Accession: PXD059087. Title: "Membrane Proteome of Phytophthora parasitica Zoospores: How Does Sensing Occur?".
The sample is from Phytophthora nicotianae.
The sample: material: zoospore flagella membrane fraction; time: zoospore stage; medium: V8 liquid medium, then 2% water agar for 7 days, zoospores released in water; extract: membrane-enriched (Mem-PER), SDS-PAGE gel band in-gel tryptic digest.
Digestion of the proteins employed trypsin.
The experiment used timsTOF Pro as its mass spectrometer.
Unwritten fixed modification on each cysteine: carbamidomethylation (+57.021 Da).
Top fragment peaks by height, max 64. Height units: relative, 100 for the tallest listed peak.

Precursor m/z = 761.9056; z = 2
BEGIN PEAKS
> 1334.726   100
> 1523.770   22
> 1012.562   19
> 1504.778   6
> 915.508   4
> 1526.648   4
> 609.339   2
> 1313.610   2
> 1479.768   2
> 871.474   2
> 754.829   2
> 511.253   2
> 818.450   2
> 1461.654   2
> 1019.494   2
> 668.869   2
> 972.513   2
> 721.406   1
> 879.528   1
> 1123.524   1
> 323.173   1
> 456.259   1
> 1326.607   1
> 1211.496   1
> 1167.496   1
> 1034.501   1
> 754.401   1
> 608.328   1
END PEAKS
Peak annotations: 456.259 [y4]; 721.406 [y7 +PPA]; 818.450 [y8 +P]; 915.508 [y9 +P]; 1012.562 [y10 +P]; 1334.726 [y13 +PPQ]; 511.253 [b5]; 323.173 [internal PPQ]
Rank 1: STPPQPPPPPAPPSR, 90%
Modified residues: none
Elemental formula: C69H107N19O20
Calculated mass: 1521.7940 Da
Precursor neutral mass: 1521.797 Da
Order not fixed by the main ion series: S1-T2, P3-Q5, P9-A11, P12-R15